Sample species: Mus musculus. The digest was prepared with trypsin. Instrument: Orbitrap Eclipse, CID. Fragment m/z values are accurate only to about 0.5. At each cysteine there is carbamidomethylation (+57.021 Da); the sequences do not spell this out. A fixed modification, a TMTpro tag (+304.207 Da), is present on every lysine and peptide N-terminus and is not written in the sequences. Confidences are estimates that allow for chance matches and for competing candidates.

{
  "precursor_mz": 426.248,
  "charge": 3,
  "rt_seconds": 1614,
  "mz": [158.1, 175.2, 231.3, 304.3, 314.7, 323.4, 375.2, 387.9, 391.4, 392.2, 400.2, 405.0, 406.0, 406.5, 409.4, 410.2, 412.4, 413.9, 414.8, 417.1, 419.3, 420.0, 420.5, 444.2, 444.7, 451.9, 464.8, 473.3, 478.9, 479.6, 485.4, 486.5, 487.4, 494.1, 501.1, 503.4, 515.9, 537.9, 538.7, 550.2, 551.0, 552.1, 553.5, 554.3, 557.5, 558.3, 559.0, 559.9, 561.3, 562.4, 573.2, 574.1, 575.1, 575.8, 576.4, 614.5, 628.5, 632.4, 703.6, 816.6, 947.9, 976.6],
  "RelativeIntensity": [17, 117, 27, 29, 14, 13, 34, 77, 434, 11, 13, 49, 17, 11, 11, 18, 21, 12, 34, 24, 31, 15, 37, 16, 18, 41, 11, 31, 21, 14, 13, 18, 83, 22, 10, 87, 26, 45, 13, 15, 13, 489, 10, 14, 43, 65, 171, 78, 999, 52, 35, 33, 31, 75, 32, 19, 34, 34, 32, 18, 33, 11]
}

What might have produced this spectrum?
RLAEQAER
Est. probability: 99%

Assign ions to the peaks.
175.2  y1
231.3  b1^2+
304.3  y2
375.2  y3
387.9  b4^2+
420.5  prec-H2O^3+
451.9  b5^2+
487.4  b6^2+
503.4  y4
552.1  b7^2+
557.5  b2-NH3
628.5  b3-NH3
632.4  y5
703.6  y6

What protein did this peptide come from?
14-3-3 protein eta (Ywhah, P68510), residues 12 to 19 (shared; other genes: 1).